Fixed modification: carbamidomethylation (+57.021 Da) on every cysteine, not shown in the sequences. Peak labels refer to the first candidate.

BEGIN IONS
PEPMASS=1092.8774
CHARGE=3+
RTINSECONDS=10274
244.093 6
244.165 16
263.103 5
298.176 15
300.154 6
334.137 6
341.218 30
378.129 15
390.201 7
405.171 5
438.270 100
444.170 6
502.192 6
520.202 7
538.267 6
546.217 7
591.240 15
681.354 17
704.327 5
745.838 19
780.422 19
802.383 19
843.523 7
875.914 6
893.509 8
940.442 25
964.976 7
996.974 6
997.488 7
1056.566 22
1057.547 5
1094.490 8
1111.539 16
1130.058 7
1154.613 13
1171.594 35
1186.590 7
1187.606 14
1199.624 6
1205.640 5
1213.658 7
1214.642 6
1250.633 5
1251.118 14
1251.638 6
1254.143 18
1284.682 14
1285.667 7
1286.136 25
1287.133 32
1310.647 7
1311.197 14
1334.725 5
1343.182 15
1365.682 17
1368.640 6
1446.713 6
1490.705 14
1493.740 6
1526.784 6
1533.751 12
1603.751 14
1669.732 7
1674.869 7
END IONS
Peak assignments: 244.165 = y(2) +PK | 341.218 = y(3) +P | 438.270 = y(4) +P | 681.354 = y(6) +NE | 780.422 = y(7) +V | 893.509 = y(8) +I | 1056.566 = y(9) +Y | 1171.594 = y(10) +D | 1284.682 = y(11) +L | 1446.713 = y(25)(2+) | 1533.751 = y(27)(2+) +SS | 298.176 = b(3) +PLS | 1094.490 = b(10) | 745.838 = b(14)(2+) | 1603.751 = b(15) +I | 802.383 = b(15)(2+) | 875.914 = b(16)(2+) +F | 940.442 = b(17)(2+) +E | 996.974 = b(18)(2+) +L | 244.093 = int. NE | 390.201 = int. IFE
Best match: PLSSYGMDSRPPMAIFELLDYIVNEPPPK, 0.99
PTMs: none; Elemental formula: C150H230N34O44S2; Calculated mass: 3275.6247 Da; Error: -4.4 ppm; Explained intensity: 50%; Species: Mus musculus; Measured neutral mass: 3275.610 Da

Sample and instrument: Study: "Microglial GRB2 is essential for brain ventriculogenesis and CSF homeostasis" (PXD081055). The sample under study is from Mus musculus. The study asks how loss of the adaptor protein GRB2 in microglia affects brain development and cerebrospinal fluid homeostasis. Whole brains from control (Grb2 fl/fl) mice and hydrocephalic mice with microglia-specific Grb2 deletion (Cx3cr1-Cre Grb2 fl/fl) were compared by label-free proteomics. Enzymatic digestion was performed using trypsin. MS instrument: Q Exactive Plus | fragmentation: HCD.